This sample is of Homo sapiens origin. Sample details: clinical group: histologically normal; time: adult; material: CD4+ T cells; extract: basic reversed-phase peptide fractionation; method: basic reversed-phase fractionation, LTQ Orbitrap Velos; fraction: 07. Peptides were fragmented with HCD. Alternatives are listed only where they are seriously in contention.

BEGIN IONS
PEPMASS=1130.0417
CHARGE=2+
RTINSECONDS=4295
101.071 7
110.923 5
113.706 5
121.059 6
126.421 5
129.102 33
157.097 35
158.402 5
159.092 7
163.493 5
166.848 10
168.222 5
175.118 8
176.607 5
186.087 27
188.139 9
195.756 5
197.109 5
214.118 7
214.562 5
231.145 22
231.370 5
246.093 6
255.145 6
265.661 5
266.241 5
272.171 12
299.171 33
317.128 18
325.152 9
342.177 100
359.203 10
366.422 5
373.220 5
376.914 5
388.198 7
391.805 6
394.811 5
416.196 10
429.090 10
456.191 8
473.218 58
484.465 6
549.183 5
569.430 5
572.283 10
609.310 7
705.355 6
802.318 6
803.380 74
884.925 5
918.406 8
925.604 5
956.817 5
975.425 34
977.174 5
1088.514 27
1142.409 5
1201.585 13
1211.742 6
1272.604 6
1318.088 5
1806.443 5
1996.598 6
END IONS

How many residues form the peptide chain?
20 residues long.

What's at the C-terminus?
R = arginine.

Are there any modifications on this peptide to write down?
Yes. Reportable: carbamylation on the N-terminus.

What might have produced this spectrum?
1. [Carbamyl]-LGQMVIDEELLGDGHSYSPR: 99%

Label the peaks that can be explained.
175.118 (y1); 272.171 (y2); 359.203 (y3); 803.380 (y7); 918.406 (y8); 975.425 (y9); 1088.514 (y10); 1201.585 (y11); 157.097 (b1); 214.118 (b2); 342.177 (b3); 473.218 (b4); 572.283 (b5); 255.145 (y2-NH3); 884.925 (y16-H2O^2+); 325.152 (b3-NH3); 456.191 (b4-NH3); 129.102 (a1); 186.087 (internal GQ); 317.128 (internal GQM); 416.196 (internal GQMV); 101.071 (imm(Q))

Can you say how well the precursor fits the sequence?
We calculate m/z 1130.0391, so the error is +2.3 ppm.

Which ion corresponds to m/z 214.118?
Identity of m/z 214.118: b2 - the first 2 residues (LG), charge 1+.

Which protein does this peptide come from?
Proteasome subunit beta type-4 (PSMB4, P28070), residues 112 to 131.